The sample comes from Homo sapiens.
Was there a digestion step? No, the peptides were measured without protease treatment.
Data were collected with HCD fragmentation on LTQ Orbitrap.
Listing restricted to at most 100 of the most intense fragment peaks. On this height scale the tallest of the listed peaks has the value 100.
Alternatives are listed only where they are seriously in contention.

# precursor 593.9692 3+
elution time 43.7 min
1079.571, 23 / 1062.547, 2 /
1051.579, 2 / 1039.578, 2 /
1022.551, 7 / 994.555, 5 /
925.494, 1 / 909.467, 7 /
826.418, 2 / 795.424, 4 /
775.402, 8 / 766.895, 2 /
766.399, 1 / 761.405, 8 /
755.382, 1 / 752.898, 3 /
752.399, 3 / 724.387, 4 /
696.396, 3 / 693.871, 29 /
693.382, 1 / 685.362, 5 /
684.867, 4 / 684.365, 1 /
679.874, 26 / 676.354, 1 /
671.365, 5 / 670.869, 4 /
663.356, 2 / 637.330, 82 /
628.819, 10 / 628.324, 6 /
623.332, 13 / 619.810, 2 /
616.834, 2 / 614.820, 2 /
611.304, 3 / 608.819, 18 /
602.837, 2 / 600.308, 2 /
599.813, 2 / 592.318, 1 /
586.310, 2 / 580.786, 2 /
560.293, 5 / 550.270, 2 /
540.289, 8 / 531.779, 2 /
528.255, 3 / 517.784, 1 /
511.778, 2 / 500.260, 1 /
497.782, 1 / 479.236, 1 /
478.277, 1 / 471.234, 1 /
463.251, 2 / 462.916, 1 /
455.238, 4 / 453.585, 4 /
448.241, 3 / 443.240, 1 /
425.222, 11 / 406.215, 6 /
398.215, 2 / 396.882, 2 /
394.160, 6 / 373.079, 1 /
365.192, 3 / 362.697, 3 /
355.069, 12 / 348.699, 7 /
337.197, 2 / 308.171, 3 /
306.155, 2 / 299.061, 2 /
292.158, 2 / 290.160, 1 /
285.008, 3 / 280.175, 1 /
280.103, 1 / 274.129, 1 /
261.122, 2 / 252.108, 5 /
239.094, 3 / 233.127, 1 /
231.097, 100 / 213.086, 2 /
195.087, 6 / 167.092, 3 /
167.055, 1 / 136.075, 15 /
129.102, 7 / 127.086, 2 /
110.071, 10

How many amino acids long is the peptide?
The peptide is 16 residues long.

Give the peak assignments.
y2+ +PD 231.097
y3+ +Y 394.160
b4+ 448.241
b5+ +Y 611.304
b5++ 306.155
b6+ +I 724.387
b6++ 362.697
b7+ +A 795.424
b7++ 398.215
b8+ +N 909.467
b8++ 455.238
b9+ +L 1022.551
b9++ 511.778
b10+ +G 1079.571
b10++ 540.289
b11++ +H 608.819
b12++ +G 637.330
b13++ +L 693.871
b14++ +Y 775.402
y2-H2O+ 213.086
b3-H2O+ 274.129
b10-NH3+ 1062.547
b10-NH3++ 531.779
b11-H2O++ 599.813
b11-NH3++ 600.308
b12-H2O++ 628.324
b12-NH3++ 628.819
b13-H2O++ 684.867
b13-NH3++ 685.362
b14-H2O++ 766.399
b14-NH3++ 766.895
a2+ 127.086
a6+ 696.396
a9+ 994.555
a10+ 1051.579
internal GH-CO 167.092
internal GH 195.087
internal YP-CO 233.127
internal GHG 252.108
internal YP 261.122
internal LGH 308.171
internal LGHG 365.192
internal HGLY 471.234
imm H 110.071
imm Y 136.075

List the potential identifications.
GPHRYIANLGHGLYPD
ID confidence: very high, 99%

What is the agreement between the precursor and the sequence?
Theory gives m/z 593.9690; the error is then +0.3 ppm.

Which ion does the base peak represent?
Peak m/z 231.097 -> y2+: the last 2 residues (PD), charge 1+.